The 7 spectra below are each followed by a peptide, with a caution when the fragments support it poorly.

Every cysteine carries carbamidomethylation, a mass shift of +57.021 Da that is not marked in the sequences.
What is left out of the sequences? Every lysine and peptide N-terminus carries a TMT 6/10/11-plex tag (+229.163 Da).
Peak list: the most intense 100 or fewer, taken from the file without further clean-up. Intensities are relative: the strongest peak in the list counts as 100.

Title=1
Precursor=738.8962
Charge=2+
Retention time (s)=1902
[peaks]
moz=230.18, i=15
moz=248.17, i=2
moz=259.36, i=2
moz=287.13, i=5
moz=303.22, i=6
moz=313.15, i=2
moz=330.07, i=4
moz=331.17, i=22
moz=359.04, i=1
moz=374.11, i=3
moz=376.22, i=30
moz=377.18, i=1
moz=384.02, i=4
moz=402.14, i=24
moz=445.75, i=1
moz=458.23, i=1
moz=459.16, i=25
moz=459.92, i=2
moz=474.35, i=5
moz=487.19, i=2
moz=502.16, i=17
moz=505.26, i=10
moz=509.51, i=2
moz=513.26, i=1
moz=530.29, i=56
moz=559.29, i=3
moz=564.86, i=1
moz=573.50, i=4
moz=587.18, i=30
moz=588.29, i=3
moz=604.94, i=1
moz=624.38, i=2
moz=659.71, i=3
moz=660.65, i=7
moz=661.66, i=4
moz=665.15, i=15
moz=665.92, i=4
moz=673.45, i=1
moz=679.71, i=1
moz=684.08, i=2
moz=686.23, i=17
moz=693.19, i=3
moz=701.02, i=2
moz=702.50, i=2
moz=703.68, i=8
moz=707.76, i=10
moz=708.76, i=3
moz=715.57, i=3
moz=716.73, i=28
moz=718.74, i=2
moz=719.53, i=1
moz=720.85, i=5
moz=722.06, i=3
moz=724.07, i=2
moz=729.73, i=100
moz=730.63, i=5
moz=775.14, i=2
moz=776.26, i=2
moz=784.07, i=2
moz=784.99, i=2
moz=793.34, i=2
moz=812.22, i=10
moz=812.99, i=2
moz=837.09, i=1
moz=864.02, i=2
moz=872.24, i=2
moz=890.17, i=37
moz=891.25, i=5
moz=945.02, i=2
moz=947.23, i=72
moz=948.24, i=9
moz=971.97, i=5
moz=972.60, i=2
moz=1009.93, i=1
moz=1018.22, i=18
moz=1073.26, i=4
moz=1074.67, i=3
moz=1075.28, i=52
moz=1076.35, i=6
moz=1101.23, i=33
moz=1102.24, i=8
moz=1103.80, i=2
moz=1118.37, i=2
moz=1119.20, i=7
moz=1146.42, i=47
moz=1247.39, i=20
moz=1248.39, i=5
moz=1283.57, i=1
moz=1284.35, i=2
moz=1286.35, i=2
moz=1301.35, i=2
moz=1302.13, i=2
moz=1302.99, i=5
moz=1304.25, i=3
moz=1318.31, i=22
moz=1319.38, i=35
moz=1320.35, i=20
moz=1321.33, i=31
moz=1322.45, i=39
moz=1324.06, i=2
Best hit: TAGAGPQCEK - 99%
Calculated mass: 1475.7808 Da
Organism: Mus musculus
Precursor neutral mass: 1475.778 Da
Residues whose order the peaks leave open: none
Peak assignments: 729.73 precursor-H2O(2+), 947.23 y6, 530.29 b4, 1075.28 y8, 1146.42 y9, 890.17 y5, 1101.23 b9, 587.18 b5, 376.22 y1, 459.16 b3, 402.14 b2, 331.17 b1, 1018.22 y7, 502.16 a4, 665.15 y3, 505.26 y2, 812.22 b7, 948.24 y6 iso1, 1102.24 b9 iso1, 303.22 a1, 1076.35 y8 iso1, 891.25 y5 iso1, 384.02 b2-H2O, 588.29 b5 iso1, 559.29 a5, 374.11 a2, 793.34 y4, 487.19 y2-H2O, 377.18 y1 iso1

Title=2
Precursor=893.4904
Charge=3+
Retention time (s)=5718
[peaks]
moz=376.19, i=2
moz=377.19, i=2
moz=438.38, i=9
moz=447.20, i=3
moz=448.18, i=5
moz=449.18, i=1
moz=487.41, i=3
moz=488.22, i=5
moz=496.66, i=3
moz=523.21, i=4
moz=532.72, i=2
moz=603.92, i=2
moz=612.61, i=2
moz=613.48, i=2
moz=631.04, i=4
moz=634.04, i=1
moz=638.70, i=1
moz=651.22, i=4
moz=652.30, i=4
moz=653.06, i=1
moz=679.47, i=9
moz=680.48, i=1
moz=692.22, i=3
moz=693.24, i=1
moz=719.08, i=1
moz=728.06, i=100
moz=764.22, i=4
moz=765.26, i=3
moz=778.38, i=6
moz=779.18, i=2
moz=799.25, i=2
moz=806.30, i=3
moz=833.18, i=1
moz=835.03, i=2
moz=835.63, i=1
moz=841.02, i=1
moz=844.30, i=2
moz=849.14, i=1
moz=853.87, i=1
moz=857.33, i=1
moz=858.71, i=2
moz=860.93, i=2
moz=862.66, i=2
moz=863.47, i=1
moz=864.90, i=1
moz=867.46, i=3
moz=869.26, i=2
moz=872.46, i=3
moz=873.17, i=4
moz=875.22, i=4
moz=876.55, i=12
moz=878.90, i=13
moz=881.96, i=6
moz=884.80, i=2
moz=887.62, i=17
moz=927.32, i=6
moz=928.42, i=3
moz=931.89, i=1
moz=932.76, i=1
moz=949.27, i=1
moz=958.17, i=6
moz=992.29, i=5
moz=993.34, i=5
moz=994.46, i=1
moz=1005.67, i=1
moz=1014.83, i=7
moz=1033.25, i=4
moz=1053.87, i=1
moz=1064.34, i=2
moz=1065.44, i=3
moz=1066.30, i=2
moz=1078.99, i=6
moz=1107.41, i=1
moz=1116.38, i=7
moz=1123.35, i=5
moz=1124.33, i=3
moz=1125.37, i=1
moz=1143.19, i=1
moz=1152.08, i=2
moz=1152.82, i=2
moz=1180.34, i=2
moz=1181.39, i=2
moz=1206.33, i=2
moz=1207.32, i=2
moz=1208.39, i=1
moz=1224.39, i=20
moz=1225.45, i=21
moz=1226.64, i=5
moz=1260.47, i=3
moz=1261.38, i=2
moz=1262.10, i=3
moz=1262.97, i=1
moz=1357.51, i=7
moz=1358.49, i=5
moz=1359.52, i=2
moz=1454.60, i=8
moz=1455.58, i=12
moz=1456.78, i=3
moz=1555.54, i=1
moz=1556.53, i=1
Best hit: FAPFNSVMTPPPVHYLQFK - 99%
Calculated mass: 2677.4496 Da
Organism: Mus musculus
Precursor neutral mass: 2677.449 Da
Residues whose order the peaks leave open: F1-A2, P3-F4, S6-V7, P12-V13
Peak assignments: 728.06 y10(2+), 1224.39 b9, 887.62 precursor-H2O(3+), 876.55 b14(2+), 679.47 y9(2+), 1454.60 y10, 1357.51 y9, 927.32 y5, 992.29 b7, 1358.49 y9 iso1, 1123.35 b8, 448.18 b2, 764.22 y4, 875.22 b6-H2O, 651.22 y3, 523.21 y2, 1124.33 b8 iso1, 1260.47 y8, 928.42 y5 iso1, 692.22 b4, 806.30 b5, 376.19 y1, 1064.34 y6, 1261.38 y8 iso1, 693.24 b4 iso1, 449.18 b2 iso1

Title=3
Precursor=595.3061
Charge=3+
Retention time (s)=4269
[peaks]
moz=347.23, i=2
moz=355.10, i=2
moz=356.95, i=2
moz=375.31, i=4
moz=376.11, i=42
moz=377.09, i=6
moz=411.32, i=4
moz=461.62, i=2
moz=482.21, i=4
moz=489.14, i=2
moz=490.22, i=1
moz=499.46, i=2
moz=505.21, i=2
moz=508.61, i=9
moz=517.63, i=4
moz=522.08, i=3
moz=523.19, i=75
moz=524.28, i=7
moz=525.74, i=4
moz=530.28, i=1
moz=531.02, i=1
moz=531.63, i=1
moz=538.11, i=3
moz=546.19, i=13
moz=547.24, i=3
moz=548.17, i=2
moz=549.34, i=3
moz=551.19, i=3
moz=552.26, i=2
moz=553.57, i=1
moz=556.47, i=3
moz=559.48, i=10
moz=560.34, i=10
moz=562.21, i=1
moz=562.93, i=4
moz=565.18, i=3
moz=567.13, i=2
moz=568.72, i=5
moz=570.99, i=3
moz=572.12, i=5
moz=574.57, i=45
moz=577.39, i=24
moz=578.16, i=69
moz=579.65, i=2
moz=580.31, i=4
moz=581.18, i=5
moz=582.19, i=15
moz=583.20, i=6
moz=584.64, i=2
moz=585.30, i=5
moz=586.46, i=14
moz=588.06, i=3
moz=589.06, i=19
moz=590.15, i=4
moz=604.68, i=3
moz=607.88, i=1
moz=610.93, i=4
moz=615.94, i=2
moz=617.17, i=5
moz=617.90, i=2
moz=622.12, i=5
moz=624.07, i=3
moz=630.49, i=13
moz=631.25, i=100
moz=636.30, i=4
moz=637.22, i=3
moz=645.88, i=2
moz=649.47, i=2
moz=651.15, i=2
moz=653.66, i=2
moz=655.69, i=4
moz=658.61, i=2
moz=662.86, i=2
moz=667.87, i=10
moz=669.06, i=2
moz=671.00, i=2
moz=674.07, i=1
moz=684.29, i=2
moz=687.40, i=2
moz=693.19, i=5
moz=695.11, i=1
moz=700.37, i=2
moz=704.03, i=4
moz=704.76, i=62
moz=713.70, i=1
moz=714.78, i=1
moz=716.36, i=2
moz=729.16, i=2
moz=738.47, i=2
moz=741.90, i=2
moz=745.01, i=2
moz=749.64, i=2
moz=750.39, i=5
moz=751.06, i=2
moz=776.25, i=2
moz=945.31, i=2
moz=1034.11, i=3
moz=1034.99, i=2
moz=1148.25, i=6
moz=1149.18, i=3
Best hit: TSNS[+79.9663]YTAGGLFK - 45%; TSNSY[+79.9663]TAGGLFK - 20%; TS[+79.9663]NSYTAGGLFK - 15%; TSNSYT[+79.9663]AGGLFK - 10%
Organism: Mus musculus
Precursor neutral mass: 1782.896 Da
Peak assignments (best match): 631.25 b10(2+), 523.19 y2, 578.16 y9-H3PO4(2+), 704.76 b11(2+), 574.57 b9(2+), 376.11 y1, 582.19 b10-H3PO4(2+), 546.19 b8(2+), 508.61 b7-H2O(2+), 524.28 y2 iso1, 1148.25 b9, 377.09 y1 iso1, 693.19 y4, 750.39 y5, 411.32 y6(2+), 525.74 b9-H3PO4(2+), 636.30 y3, 1149.18 b9 iso1

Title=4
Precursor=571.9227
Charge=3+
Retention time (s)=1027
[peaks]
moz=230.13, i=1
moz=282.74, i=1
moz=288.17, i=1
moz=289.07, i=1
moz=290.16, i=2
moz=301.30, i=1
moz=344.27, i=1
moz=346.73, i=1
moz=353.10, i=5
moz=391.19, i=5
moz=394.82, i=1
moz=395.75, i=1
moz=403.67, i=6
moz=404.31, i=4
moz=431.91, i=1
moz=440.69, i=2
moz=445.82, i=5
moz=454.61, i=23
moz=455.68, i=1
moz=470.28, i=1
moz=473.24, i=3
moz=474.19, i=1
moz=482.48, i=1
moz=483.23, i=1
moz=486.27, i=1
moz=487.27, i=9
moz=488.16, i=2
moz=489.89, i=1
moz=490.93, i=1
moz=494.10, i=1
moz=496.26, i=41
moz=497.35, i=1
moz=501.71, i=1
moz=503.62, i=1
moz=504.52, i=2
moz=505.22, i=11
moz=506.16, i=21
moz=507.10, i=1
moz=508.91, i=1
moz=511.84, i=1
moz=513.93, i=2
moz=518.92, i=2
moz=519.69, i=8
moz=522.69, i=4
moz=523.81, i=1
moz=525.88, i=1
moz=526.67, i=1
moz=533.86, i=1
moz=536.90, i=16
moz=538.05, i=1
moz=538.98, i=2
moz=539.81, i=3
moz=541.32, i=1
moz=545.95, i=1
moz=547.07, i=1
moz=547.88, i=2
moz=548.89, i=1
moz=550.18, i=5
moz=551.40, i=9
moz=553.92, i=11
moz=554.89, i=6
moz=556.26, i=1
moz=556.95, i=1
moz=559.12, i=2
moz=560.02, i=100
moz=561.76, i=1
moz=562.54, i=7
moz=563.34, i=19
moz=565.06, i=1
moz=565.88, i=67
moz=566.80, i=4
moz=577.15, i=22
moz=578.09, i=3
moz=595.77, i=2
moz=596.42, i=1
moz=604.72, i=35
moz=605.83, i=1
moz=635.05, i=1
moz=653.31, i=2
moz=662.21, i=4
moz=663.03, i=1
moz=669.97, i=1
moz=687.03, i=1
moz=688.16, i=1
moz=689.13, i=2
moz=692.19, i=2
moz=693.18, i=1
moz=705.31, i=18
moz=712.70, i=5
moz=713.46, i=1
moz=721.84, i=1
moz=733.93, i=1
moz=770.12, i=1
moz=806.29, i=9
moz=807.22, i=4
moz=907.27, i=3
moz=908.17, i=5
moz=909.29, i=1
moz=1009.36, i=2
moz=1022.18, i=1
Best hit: SSCQDTTQADTDR - 99%
Calculated mass: 1712.7474 Da
Precursor neutral mass: 1712.746 Da
Residues whose order the peaks leave open: S1-D5, D12-R13
Peak assignments: 560.02 b8-H2O(2+) or y5-NH3, 565.88 precursor-H2O(3+), 496.26 b7-H2O(2+), 604.72 b9(2+), 454.61 b6(2+) or y8(2+), 577.15 y5, 506.16 y4, 705.31 y6, 505.22 b7(2+), 806.29 y7, 403.67 y7(2+), 391.19 y3, 908.17 b6, 712.70 b11(2+), 353.10 y6(2+), 662.21 b10(2+), 907.27 y8, 578.09 y5 iso1, 559.12 y5-H2O, 1009.36 b7, 290.16 y2, 595.77 b9-H2O(2+), 909.29 b6 iso1, 507.10 y4 iso1

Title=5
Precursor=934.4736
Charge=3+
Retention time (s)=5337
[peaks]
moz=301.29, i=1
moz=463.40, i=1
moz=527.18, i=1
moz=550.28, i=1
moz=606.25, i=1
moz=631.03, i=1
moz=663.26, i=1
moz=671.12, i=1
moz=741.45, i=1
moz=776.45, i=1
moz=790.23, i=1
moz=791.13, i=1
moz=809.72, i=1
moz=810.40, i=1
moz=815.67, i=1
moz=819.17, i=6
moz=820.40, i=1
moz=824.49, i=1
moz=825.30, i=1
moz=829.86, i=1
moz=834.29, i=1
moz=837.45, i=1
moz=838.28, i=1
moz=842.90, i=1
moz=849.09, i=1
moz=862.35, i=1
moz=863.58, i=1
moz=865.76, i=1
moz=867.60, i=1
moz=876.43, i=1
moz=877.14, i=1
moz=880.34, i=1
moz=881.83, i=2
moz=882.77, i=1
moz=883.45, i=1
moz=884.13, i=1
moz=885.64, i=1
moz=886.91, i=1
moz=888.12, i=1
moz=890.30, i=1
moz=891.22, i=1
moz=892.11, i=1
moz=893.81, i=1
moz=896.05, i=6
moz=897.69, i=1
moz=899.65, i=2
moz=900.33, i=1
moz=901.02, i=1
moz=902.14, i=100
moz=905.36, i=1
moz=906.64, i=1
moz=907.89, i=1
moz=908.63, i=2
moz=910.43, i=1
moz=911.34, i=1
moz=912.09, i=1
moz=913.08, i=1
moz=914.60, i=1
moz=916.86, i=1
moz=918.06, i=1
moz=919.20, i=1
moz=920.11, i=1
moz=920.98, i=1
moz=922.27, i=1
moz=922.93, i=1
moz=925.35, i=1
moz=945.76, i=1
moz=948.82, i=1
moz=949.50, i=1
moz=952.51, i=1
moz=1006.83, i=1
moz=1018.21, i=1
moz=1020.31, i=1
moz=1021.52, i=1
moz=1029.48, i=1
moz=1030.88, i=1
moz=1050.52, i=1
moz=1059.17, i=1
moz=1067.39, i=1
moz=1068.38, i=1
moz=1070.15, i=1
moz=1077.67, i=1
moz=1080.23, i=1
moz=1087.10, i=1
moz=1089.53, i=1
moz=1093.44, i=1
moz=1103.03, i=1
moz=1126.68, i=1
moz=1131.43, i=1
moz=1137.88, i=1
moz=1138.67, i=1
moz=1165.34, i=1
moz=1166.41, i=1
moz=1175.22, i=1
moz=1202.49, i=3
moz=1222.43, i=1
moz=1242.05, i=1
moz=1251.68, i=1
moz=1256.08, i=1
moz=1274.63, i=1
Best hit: APEAAVS[+79.9663]DDGKSDDELLSSK - 50%
Precursor neutral mass: 2800.399 Da
Peak assignments: 902.14 precursor-H3PO4(3+), 819.17 y11(2+)

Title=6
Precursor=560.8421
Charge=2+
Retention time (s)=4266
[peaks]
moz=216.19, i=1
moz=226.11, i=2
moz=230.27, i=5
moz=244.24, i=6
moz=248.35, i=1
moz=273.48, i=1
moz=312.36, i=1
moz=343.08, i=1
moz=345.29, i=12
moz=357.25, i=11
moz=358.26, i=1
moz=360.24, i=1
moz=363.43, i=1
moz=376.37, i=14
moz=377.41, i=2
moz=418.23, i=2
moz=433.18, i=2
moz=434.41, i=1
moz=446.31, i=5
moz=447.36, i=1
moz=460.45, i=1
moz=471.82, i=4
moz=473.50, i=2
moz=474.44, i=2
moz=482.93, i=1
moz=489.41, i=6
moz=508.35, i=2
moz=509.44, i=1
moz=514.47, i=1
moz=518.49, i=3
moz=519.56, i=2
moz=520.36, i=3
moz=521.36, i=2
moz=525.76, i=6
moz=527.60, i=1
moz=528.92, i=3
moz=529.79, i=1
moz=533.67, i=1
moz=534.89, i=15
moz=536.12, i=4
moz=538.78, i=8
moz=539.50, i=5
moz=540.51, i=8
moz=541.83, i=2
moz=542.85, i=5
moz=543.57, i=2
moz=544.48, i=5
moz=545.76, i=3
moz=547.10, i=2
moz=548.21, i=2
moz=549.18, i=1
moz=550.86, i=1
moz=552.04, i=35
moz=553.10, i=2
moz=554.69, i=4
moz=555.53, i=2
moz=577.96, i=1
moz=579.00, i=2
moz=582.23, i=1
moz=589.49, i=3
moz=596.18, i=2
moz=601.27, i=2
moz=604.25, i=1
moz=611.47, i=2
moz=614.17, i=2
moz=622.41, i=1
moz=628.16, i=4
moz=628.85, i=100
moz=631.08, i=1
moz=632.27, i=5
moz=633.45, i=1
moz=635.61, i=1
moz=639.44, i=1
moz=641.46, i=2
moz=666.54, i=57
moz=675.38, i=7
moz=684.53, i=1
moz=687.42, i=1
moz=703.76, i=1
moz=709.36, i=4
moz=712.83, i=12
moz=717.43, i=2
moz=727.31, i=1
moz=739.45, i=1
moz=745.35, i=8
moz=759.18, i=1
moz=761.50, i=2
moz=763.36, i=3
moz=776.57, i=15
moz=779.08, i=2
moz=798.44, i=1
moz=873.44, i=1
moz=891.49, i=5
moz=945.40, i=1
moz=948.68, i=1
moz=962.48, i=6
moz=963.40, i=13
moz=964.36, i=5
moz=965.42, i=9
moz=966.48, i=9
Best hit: no reliable match
Precursor neutral mass: 1119.670 Da

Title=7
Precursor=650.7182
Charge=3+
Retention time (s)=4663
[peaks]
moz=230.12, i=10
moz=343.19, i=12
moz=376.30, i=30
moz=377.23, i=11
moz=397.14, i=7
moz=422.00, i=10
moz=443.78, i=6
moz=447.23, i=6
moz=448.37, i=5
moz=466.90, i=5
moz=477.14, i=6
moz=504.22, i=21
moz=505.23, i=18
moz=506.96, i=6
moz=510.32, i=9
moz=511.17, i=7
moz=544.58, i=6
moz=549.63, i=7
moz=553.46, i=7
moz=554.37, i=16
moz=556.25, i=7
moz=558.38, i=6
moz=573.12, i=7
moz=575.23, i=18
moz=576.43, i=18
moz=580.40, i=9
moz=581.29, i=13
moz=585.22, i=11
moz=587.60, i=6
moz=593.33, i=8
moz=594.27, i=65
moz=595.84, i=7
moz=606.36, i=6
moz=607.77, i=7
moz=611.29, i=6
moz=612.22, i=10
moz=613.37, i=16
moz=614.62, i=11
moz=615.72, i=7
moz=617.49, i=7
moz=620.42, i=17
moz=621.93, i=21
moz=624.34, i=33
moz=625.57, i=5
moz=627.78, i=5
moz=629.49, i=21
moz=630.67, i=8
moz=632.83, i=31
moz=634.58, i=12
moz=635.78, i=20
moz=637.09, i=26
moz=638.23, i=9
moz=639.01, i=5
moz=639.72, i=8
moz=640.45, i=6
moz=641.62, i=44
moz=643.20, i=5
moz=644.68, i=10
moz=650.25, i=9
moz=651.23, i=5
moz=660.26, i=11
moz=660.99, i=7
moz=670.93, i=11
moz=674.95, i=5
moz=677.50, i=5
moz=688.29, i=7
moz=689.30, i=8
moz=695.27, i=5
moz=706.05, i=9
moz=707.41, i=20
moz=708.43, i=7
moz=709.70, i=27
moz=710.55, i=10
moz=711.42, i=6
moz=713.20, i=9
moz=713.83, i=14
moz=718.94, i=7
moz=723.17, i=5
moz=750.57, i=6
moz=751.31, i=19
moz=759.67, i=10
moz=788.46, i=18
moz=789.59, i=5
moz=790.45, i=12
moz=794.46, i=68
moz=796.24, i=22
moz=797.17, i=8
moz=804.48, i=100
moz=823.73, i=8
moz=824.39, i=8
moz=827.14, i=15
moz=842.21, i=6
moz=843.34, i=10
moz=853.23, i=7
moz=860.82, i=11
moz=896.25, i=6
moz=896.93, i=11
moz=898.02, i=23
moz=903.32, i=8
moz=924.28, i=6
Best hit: unidentified
Precursor neutral mass: 1949.133 Da

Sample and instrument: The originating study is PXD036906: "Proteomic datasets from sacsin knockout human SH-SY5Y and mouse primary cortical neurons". This one is from Mus musculus. Enzyme: trypsin. Peptides were fragmented with CID. Low-resolution MS/MS; allow 0.5 m/z on fragment masses.